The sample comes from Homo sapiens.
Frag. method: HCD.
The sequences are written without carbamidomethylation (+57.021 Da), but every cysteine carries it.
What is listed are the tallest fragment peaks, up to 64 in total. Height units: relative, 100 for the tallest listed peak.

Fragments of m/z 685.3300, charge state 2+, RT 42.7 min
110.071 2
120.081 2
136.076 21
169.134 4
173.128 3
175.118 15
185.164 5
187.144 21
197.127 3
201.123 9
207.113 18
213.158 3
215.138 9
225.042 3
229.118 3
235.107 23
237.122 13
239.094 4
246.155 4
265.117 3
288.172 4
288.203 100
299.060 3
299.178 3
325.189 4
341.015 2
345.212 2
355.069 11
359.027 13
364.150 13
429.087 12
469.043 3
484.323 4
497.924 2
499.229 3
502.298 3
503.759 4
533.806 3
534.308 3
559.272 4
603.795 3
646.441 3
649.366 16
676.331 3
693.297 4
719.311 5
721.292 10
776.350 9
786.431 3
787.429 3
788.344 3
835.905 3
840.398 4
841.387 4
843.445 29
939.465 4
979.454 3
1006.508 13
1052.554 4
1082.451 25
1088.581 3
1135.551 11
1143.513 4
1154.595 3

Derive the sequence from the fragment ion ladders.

With a charge of 2+, the precursor at m/z 685.3300 amounts to 1368.645 Da as a neutral molecule.

Stepping through the y ions from the C-terminus, beginning from water plus a proton (19.018):
y1 175.118: +156.100 = R
y2 288.203: +113.085 = L/I
y4 502.298: +214.095 = a gap that may be D + V (this step gives no order)
y5 649.366: +147.068 = F
y6 786.431: +137.065 = H
y7 843.445: +57.014 = G
y8 1006.508: +163.063 = Y
y9 1135.551: +129.043 = E
MH+ exceeds the last y ion by 234.10, corresponding to a gap that may be A + Y, or F + S, or H + P (this step gives no order)

The b-ion series, read from the N-terminus, with a start of 1.007 (one proton):
b2 235.107: +234.100 = a gap that may be A + Y, or F + S, or H + P (this step gives no order)
b3 364.150: +129.043 = E
b 721.292: +357.142 = unidentified residues
b 1082.451: +361.159 = unidentified residues
Mass difference, last b ion to MH+ minus H2O: 269.19 = a gap that may be L/I + R (this step gives no order)

Partial sequence: [gap 234.100]EYGHF[gap 214.095]LR. Leu and Ile weigh the same, so both are written L.

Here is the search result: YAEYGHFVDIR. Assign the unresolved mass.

YA accounts for the 234.100 gap (calc. 234.100).
VD accounts for the 214.095 gap (calc. 214.095).
The whole peptide comes to 1368.646 Da, against 1368.645 measured.

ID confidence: very high
Peak labels:
- y(1), 175.118
- y(2), 288.203
- y(4), 502.298
- y(5), 649.366
- y(5)²⁺, 325.189
- y(6), 786.431
- y(7), 843.445
- y(8), 1006.508
- y(8)²⁺, 503.759
- y(9), 1135.551
- y(10)²⁺, 603.795
- b(2), 235.107
- b(3), 364.150
- b(6), 721.292
- b(9), 1082.451
- y(9)-H2O²⁺, 559.272
- a(2), 207.113
- a(6), 693.297
- precursor-H2O²⁺, 676.331
- internal-DI-CO, 201.123
- internal-DI, 229.118
- internal-HFVD, 499.229
- imm H, 110.071
- imm F, 120.081
- imm Y, 136.076
- y(6) 13C, 787.429